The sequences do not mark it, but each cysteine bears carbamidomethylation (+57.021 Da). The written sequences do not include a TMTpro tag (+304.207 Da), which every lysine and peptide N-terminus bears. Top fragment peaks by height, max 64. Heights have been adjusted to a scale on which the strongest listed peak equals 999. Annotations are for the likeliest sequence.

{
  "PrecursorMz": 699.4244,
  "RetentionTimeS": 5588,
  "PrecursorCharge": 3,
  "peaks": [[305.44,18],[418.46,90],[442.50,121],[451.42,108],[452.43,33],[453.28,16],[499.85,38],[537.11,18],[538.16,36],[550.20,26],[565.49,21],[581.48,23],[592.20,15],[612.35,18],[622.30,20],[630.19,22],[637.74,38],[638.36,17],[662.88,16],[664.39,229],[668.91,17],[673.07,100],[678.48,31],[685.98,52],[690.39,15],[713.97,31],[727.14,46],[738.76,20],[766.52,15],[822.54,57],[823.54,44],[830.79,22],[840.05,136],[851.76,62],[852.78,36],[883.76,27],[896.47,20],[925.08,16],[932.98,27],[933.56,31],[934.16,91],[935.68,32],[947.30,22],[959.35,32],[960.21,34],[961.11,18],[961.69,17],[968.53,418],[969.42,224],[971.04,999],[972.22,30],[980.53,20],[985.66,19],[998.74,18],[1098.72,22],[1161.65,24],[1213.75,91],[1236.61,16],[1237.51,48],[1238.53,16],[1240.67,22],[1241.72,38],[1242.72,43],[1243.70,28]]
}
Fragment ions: 451.42 [y1 +K], 883.76 [y2 +K], 442.50 [y2²⁺], 1161.65 [y4 +YD], 581.48 [y4²⁺], 840.05 [y8²⁺], 418.46 [b1 +I], 565.49 [b2 +F], 822.54 [b4 +QE], 935.68 [b5 +I], 1098.72 [b6 +Y], 1213.75 [b7 +D], 452.43 [y1 iso1]
Candidates, best first: {"IFQEIYDKK": "99%"}
Modified residues: only the fixed ones
Chemical formula: C80[13C]21H161N15[15N]6O25
Calculated mass: 2095.2499 Da
Explained intensity: 19%
Backbone bonds with an ion: 7 of 8
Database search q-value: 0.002
Termini: one end was not made by the enzyme
Order not shown by the fragments: Q3-E4

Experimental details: Sampled organism(s): Mus musculus. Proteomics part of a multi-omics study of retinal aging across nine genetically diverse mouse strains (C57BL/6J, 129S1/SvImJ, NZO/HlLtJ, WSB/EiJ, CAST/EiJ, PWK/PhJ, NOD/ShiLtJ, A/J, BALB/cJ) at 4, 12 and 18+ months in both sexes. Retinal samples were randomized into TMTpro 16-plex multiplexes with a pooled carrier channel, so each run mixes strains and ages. Conditions of this sample: material: retina; mixed conditions: nine mouse strains at 4, 12 and 18 months, both sexes, plus pooled carrier channel. The proteins underwent trypsin digestion. Mass spectrometer Orbitrap Eclipse, fragmentation CID. Fragment m/z values are accurate only to about 0.5.